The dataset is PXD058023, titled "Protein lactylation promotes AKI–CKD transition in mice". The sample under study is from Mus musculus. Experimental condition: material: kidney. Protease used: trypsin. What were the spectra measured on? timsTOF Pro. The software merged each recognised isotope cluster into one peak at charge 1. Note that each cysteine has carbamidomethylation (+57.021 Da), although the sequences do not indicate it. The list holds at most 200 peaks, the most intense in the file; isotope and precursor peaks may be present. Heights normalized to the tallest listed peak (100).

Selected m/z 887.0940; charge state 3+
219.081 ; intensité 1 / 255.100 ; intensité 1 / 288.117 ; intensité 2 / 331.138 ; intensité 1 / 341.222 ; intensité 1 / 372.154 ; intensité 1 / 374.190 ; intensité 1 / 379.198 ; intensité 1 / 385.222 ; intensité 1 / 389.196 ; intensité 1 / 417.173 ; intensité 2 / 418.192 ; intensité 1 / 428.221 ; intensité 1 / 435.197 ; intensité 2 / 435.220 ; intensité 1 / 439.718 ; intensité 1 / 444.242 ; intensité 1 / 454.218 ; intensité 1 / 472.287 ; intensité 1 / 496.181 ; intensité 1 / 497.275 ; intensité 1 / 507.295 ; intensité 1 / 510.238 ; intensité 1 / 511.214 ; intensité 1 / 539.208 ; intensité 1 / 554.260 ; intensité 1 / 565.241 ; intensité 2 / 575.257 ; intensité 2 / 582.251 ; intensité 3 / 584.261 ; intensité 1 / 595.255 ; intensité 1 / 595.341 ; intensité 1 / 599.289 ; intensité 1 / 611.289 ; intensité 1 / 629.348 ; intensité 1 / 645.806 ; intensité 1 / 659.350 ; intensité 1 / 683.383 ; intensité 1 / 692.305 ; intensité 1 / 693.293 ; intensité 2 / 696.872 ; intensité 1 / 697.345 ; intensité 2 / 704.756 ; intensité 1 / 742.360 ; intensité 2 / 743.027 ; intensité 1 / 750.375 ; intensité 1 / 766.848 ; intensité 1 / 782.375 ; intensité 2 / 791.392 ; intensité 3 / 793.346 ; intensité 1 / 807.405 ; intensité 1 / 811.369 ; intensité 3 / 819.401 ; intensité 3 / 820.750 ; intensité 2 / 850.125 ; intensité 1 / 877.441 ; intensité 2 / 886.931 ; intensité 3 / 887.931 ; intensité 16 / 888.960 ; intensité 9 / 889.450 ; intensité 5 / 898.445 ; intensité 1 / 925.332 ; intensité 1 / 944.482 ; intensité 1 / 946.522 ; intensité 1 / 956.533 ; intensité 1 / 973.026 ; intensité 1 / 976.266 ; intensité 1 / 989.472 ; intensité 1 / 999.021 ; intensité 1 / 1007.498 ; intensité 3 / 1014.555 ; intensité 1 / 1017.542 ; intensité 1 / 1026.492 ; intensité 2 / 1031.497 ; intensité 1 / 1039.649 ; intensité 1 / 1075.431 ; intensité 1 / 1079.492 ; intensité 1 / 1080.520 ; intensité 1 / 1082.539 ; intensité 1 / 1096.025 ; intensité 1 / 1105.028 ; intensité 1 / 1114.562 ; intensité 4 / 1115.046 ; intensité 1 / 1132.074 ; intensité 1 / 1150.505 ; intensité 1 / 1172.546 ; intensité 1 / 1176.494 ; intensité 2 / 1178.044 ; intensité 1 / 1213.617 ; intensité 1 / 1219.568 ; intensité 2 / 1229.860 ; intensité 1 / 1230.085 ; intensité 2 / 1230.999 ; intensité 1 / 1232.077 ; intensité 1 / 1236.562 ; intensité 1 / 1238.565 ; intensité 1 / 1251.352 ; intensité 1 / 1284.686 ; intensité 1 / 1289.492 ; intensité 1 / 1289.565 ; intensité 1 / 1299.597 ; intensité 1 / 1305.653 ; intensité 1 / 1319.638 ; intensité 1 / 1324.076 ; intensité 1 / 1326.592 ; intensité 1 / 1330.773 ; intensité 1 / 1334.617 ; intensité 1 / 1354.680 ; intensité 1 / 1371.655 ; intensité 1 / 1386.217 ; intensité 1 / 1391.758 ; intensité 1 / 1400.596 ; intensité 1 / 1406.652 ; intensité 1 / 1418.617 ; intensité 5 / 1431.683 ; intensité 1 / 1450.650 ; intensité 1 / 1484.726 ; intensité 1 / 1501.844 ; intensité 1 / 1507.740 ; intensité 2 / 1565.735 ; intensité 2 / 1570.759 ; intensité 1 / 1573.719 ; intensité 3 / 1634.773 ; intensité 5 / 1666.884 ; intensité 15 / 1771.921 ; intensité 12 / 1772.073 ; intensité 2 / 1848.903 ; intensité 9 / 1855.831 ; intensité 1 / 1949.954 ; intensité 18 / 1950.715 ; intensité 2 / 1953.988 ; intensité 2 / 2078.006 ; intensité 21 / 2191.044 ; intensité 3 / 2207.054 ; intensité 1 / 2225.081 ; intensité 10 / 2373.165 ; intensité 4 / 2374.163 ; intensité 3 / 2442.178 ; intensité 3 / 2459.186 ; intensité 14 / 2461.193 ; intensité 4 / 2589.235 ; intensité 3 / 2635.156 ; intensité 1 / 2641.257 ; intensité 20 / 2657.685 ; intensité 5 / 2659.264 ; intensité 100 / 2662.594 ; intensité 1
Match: AESFFQTK[hydroxyisobutyryl]ALDVSASDEEM[Oxidation]ARPK (90%)
Mods: hydroxyisobutyrylation on K8 and oxidation on M19 | Theoretical neutral mass: 2658.2483 Da | Explained intensity: 50% | Cleavages seen: 13 of 22 | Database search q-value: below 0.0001 | Taxon: Mus musculus | Order taken from the database: A1-E2, D11-V12, S15-E17, E18-K23
Annotation: y6^2+ at 374.19 | y10^2+ at 575.26 | y11 +S at 1236.56 | y13 +DV at 1450.65 | y14^2+ +L at 782.38 | y15 +A at 1634.77 | y16 +K[hydroxyisobutyryl] at 1848.90 | y17 +T at 1949.95 | y18 +Q at 2078.01 | y19 +F at 2225.08 | y21 +SF at 2459.19 | y21^2+ at 1230.09 | b3 +AES at 288.12 | b5 +FF at 582.25 | b7 +QT at 811.37 | b14^2+ at 791.39 | y6-CH4SO at 683.38 | y14-CH4SO^2+ at 750.38 | y19-H2O at 2207.05 | y20-NH3^2+ at 1178.04 | y21-NH3 at 2442.18 | b4-H2O at 417.17 | b6-H2O at 692.31 | b6-NH3 at 693.29 | b7-H2O at 793.35 | b8-H2O at 1007.50 | b9-NH3 at 1079.49 | a5 at 554.26 | parent at 2659.26 | internal-SFFQ at 510.24